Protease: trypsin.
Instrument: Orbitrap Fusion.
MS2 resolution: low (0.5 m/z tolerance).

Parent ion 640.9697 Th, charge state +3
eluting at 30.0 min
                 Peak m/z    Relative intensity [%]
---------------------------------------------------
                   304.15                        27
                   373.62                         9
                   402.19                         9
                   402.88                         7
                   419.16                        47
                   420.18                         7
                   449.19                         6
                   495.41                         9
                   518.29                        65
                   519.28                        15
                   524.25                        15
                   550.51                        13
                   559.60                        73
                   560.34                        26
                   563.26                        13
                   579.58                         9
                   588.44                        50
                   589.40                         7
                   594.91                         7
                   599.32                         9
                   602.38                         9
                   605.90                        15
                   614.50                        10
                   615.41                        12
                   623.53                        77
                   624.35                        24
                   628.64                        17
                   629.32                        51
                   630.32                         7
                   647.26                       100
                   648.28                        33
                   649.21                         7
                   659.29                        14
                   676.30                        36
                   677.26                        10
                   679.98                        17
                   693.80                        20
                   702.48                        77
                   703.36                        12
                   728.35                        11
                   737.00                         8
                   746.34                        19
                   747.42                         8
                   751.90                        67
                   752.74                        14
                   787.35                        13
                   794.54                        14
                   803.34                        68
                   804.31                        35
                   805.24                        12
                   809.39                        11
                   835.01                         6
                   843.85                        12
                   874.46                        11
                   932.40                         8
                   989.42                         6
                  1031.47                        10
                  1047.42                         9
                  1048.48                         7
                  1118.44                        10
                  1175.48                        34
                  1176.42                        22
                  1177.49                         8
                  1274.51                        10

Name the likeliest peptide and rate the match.
SFVDNLGAQDAGVEVDER [0.99]

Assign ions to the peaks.
y2 at 304.15, y6(2+) at 373.62, y7(2+) or y3-NH3 at 402.19, y3 at 419.16, y3 iso1 at 420.18, b4 at 449.19, y9(2+) at 495.41, y4 at 518.29, y4 iso1 at 519.28, b10(2+) at 524.25, b11(2+) or y10(2+) at 559.60, b5 at 563.26, b12(2+) at 588.44, y11(2+) at 594.91, y12(2+) at 623.53, y5 at 647.26, y5 iso1 at 648.28, b6-NH3 at 659.29, b6 at 676.30, b6 iso1 at 677.26, y13(2+) at 679.98, b14(2+) at 702.48, y14(2+) at 737.00, y6 at 746.34, y6 iso1 at 747.42, b15(2+) at 751.90, b8-NH3 at 787.35, y15(2+) at 794.54, y7 at 803.34, b16(2+) at 809.39, y16-H2O(2+) at 835.01, y16(2+) at 843.85, y8 at 874.46, b9 at 932.40, y9 at 989.42, b10 at 1047.42, b10 iso1 at 1048.48, b11 at 1118.44, b12 at 1175.48, b12 iso1 at 1176.42, b13 at 1274.51

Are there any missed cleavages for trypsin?
No, none.